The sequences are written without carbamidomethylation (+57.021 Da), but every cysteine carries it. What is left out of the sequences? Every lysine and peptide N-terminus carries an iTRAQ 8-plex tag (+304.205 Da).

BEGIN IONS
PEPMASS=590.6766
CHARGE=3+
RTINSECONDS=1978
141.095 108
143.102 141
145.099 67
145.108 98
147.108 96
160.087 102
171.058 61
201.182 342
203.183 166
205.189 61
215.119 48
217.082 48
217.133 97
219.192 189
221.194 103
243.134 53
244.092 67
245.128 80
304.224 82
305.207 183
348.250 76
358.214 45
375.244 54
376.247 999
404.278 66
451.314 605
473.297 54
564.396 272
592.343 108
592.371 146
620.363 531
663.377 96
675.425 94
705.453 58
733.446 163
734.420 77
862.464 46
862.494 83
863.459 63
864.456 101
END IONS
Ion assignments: 451.314 y1, 564.396 y2, 376.247 b1, 473.297 b2, 620.363 b3, 733.446 b4, 862.494 b5, 675.425 y3-NH3, 348.250 a1, 592.371 a3, 705.453 a4, 217.133 internal PF-CO, 243.134 internal LE, 244.092 internal DQ, 245.128 internal PF, 305.207 tag ion
Assignment: APFLETDQLK - 99%
Mods: only the fixed ones
Chemical formula: C67[13C]14H132N18[15N]2O23
Theoretical neutral mass: 1769.0185 Da
Mass error: -5.9 ppm
Intensity explained: 60%
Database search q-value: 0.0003
From protein: CD166 antigen (Alcam, Q61490)
Taxon: Mus musculus
Observed mass: 1769.008 Da

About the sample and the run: Organism of origin: Mus musculus. Conditions of this sample: material: cultured fibroblast cells; time: 24 h treatment; medium: DMEM with 10% fetal bovine serum; mixed in run: normal NIH-3T3 and Ras-transformed NIH-3T3 cells treated with vehicle (DMSO), geldanamycin, PU-H71 or pochoxime A. The protease used was trypsin. Instrument | TripleTOF 5600.